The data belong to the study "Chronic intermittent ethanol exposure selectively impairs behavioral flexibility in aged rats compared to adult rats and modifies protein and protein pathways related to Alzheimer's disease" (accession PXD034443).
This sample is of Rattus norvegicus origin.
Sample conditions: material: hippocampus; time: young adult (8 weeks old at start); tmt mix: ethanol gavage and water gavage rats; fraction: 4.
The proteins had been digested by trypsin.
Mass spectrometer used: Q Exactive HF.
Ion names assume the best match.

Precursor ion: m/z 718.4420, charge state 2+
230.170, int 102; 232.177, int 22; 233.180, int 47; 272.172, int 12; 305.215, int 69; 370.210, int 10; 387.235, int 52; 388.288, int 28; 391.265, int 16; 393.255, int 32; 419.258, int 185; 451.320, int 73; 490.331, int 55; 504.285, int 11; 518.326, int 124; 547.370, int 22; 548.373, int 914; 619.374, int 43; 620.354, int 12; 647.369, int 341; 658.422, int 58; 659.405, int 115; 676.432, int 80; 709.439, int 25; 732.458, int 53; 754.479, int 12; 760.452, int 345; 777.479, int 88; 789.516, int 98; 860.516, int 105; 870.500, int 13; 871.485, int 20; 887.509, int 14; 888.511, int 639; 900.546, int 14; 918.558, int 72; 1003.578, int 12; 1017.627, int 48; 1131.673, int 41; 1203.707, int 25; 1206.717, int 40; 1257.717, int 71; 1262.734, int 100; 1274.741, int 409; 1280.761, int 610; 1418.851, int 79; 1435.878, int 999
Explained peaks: precursor (1435.878) | y2 (548.373) | b5 (888.511) | b4 (760.452) | b3 (647.369) | b1 (419.258) | b2 (518.326) | y3-NH3 (659.405) | a5 (860.516) | y4 (789.516) | y3 (676.432) | y1 (451.320) | y5 (918.558) | cleaved tag (305.215) | y3-H2O (658.422) | a2 (490.331) | a4 (732.458) | y6 (1017.627) | a3 (619.374) | precursor-H2O++ (709.439) | b5-NH3 (871.485) | a1 (391.265) | y5-H2O (900.546) | b5-H2O (870.500)
Candidates: {"(tmtpro)-NVELQPK(tmtpro)": 0.99}
Mods: a TMTpro tag on the N-terminus and a TMTpro tag on K7
Formula: C52[13C]14H112N12[15N]4O18
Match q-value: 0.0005
Observed mass: 1434.869 Da
Stretches of unproven order: none